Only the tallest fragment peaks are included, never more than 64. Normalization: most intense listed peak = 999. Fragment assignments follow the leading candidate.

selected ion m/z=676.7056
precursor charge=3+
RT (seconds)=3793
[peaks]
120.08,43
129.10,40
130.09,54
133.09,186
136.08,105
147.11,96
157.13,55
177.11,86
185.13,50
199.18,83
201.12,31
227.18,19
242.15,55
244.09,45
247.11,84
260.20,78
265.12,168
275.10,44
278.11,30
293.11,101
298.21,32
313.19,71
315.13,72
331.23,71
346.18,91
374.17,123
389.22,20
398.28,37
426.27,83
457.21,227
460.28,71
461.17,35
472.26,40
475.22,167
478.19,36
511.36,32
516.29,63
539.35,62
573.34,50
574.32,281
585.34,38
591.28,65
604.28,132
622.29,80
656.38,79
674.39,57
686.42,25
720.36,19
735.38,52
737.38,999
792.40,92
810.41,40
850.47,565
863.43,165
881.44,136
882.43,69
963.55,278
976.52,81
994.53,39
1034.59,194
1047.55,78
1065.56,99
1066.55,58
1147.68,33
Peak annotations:
y1 +K: 147.11
y2 +L: 260.20
y3 +A: 331.23
y4 +E: 460.28
y5 +N: 574.32
y6 +Y: 737.38
y7 +I: 850.47
y8 +L: 963.55
y9 +A: 1034.59
y10 +L: 1147.68
b2 +EY: 293.11
b7: 810.41
b8 +A: 881.44
b9 +L: 994.53
b10 +A: 1065.56
y1-H2O: 129.10
y1-NH3: 130.09
y6-NH3: 720.36
b2-H2O: 275.10
b3-H2O: 374.17
b4-H2O: 475.22
b5-H2O: 622.29
b6-H2O: 735.38
b7-H2O: 792.40
b8-H2O: 863.43
b9-H2O: 976.52
b10-H2O: 1047.55
a2: 265.12
internal AL-CO: 157.13
internal AL: 185.13
internal LI-CO: 199.18
internal VT: 201.12
internal LI: 227.18
internal LGA: 242.15
internal NE: 244.09
internal YN: 278.11
internal LAL: 298.21
internal GALA: 313.19
internal NEA: 315.13
internal FLGA: 389.22
internal YNEA: 478.19
F immonium: 120.08
Y immonium: 136.08
Suggested sequence: EYVTFLGALALIYNEALK (0.99)
PTMs: none; Elemental formula: C97H150N20O27; Theoretical neutral mass: 2027.0979 Da; Mass error: -1.5 ppm; Bond coverage: 12 of 17; Protein: Protein S100-A6 (S100A6, P06703); Residues: 72-89; Observed mass: 2027.095 Da; Order not fixed by the main ion series: E1-Y2, V3-G7

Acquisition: In terms of species, the sample is from Homo sapiens. Fragmentation: HCD.